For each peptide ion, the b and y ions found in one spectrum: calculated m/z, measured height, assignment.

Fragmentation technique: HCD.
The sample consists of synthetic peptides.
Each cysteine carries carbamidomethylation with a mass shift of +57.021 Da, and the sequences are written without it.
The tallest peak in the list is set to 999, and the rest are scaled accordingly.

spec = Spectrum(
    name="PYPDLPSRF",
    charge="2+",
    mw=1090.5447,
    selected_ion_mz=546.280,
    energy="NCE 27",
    Mz=[261.123,416.222,473.203,497.753,506.272,619.356,734.383,831.436,994.499],
    RelativeIntensity=[300,440,10,100,120,170,60,999,40],
    label=["b2","y7(2+)","b4","y8(2+)","y4","y5","y6","y7","y8"]
)

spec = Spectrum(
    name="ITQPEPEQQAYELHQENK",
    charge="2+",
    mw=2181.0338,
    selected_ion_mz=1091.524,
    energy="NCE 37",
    Mz=[147.113,215.139,261.156,390.198,518.257,655.316,768.400,807.381,897.442,1060.506,1131.543,1259.601,1387.660,1613.755,1839.851],
    RelativeIntensity=[62,175,330,82,381,999,587,319,412,525,484,206,124,556,93],
    label=["y1","b2","y2","y3","y4","y5","y6","y13(2+)","y7","y8","y9","y10","y11","y13","y15"]
)

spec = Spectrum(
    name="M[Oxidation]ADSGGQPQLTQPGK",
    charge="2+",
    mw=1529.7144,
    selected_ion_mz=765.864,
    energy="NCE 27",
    Mz=[147.113,204.134,219.080,301.187,334.107,421.139,429.246,434.748,478.160,530.293,535.182,643.377,663.240,760.293,771.436,868.489,888.352,996.547,1001.436,1053.569,1102.483,1110.590,1197.622,1230.542,1312.649,1383.686],
    RelativeIntensity=[30,40,230,969,160,120,120,10,40,190,50,100,380,10,20,999,40,40,80,110,60,170,190,170,150,20],
    label=["y1","y2","b2","y3","b3","b4","y4","y8(2+)","b5","y5","b6","y6","b7","b8","y7","y8","b9","y9","b10","y10","b11","y11","y12","b12","y13","y14"]
)

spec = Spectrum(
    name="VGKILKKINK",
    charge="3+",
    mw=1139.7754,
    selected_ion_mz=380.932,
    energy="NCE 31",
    Mz=[147.113,157.097,251.671,261.156,285.192,315.719,372.261,374.240,398.276,428.803,492.850,502.335,511.360,521.361,630.430,743.514,856.598],
    RelativeIntensity=[210,70,30,140,40,30,30,150,60,190,100,200,30,999,140,240,200],
    label=["y1","b2","y4(2+)","y2","b3","y5(2+)","y6(2+)","y3","b4","y7(2+)","y8(2+)","y4","b5","y9(2+)","y5","y6","y7"]
)

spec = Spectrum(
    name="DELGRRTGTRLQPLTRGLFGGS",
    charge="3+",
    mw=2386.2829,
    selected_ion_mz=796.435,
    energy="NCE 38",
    Mz=[106.050,163.071,220.093,245.077,358.161,367.161,415.182,502.780,571.283,571.805,628.347,692.376,693.368,701.402,727.385,780.436,794.416,797.445,830.960,847.968,907.500,909.011,1004.552,1132.611,1245.695],
    RelativeIntensity=[409,272,45,590,91,182,45,136,227,136,91,91,136,318,91,227,227,91,363,91,182,227,999,182,182],
    label=["y1","y2","y3","b2","b3","y4","b4","y10(2+)","b5","b10(2+)","b11(2+)","b12(2+)","y7","y13(2+)","b6","y15(2+)","y8","b14(2+)","y16(2+)","b15(2+)","y9","y17(2+)","y10","y11","y12"]
)

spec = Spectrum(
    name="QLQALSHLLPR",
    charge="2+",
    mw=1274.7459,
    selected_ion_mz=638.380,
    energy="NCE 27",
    Mz=[175.119,242.150,272.172,370.208,385.256,441.246,453.780,498.340,517.809,574.351,635.399,722.431,778.421,835.515,891.505,906.552,1004.589,1034.611],
    RelativeIntensity=[80,380,689,150,340,150,70,150,360,290,450,969,50,559,170,819,210,999],
    label=["y1","b2","y2","b3","y3","b4","y8(2+)","y4","y9(2+)","y10(2+)","y5","y6","b7","y7","b8","y8","b9","y9"]
)

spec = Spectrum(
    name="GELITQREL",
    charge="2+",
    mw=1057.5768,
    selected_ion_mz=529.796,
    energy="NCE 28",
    Mz=[132.102,187.071,300.155,323.680,380.222,413.239,417.246,436.764,514.287,545.304,646.352,759.436,798.447,872.520,927.489],
    RelativeIntensity=[30,220,450,10,20,40,60,40,20,150,999,430,20,160,20],
    label=["y1","b2","b3","y5(2+)","y6(2+)","b4","y3","y7(2+)","b5","y4","y5","y6","b7","y7","b8"]
)

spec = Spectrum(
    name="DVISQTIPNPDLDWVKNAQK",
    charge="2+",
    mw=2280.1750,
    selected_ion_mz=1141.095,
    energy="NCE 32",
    Mz=[147.113,215.103,275.171,328.187,346.208,415.219,460.251,543.277,588.346,644.325,657.346,687.415,714.367,757.409,762.894,819.436,854.462,873.494,977.505,988.521,1034.047,1065.557,1101.605,1313.685,1427.728,1524.781,1637.865,1738.912],
    RelativeIntensity=[10,230,30,280,50,130,110,60,260,420,60,90,10,80,230,60,30,240,50,80,30,60,110,260,50,999,50,10],
    label=["y1","b2","y2","b3","y3","b4","y4","b5","y5","b6","y11(2+)","y6","y12(2+)","b7","y13(2+)","y14(2+)","b8","y7","y17(2+)","y8","y18(2+)","b10","y9","y11","y12","y13","y14","y15"]
)

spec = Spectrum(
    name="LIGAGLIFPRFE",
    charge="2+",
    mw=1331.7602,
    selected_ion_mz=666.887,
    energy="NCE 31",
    Mz=[148.060,227.175,284.197,295.129,355.234,412.255,451.230,525.340,548.283,610.345,638.424,695.351,808.435,921.519,978.541,1049.578,1106.599,1219.683],
    RelativeIntensity=[10,270,280,10,60,240,20,130,350,10,30,589,589,130,480,100,999,30],
    label=["y1","b2","b3","y2","b4","b5","y3","b6","y4","y11(2+)","b7","y5","y6","y7","y8","y9","y10","y11"]
)

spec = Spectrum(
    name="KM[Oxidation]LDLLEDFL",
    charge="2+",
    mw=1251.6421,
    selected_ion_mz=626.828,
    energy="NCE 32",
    Mz=[132.102,276.138,279.170,365.712,389.222,394.197,430.233,504.249,617.333,730.417,859.459,974.486,1121.555],
    RelativeIntensity=[230,50,360,20,90,10,30,160,579,539,170,999,100],
    label=["y1","b2","y2","b6(2+)","b3","y3","b7(2+)","b4","b5","b6","b7","b8","b9"]
)

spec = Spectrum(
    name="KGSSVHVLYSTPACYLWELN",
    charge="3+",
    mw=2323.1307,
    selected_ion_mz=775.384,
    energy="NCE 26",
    Mz=[133.061,246.145,348.195,375.187,404.737,486.269,529.785,561.267,580.309,596.315,664.354,674.351,695.383,744.369,808.468,825.901,882.443,971.531,975.483,1026.498,1040.004,1096.546,1159.611],
    RelativeIntensity=[869,639,50,110,110,110,60,120,120,60,140,40,120,400,80,649,999,100,410,60,669,170,110],
    label=["y1","y2","b7(2+)","y3","b8(2+)","b9(2+)","b10(2+)","y4","b11(2+)","b6","b13(2+)","y5","b7","b14(2+)","b8","b15(2+)","b16(2+)","b9","b17(2+)","y17(2+)","b18(2+)","b19(2+)","b11"]
)